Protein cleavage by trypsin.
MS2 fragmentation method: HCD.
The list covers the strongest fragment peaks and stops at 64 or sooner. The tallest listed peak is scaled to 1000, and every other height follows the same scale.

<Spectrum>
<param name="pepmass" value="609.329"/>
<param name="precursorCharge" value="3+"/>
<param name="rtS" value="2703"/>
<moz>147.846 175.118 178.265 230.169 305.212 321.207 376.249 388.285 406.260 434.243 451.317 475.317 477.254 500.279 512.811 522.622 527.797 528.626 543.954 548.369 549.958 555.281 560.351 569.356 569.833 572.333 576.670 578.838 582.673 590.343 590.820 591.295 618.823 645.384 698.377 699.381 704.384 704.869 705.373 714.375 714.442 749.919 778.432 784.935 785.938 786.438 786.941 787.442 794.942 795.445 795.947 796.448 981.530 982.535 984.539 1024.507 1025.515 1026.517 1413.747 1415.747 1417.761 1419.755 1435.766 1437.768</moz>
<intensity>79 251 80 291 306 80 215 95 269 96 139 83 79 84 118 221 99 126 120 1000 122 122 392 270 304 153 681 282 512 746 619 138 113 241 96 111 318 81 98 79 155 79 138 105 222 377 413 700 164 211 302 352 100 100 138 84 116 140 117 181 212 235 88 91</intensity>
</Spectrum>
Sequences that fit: {"[TMTpro]-AVDNPPRGS[Phospho]PK[TMTpro]": "98%"}
PTMs: a TMTpro tag on the N-terminus, phosphorylation on S9 and a TMTpro tag on K11
Chemical formula: C64[13C]14H131N18[15N]4O25P
Explained intensity: 35%
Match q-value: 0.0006
Order not fixed by the main ion series: P5-R7, G8-S9
Peak annotations:
y2: 548.369
b3: 590.343
precursor-H3PO4+++: 576.670
b9-H3PO4++: 590.820
b4: 704.384
tag ion: 305.212
y8-H3PO4++: 569.833
b1: 376.249
b3-H2O: 572.333
y1: 451.317
y7-H3PO4++: 512.811
y8++: 618.823
b7++: 527.797
b2: 475.317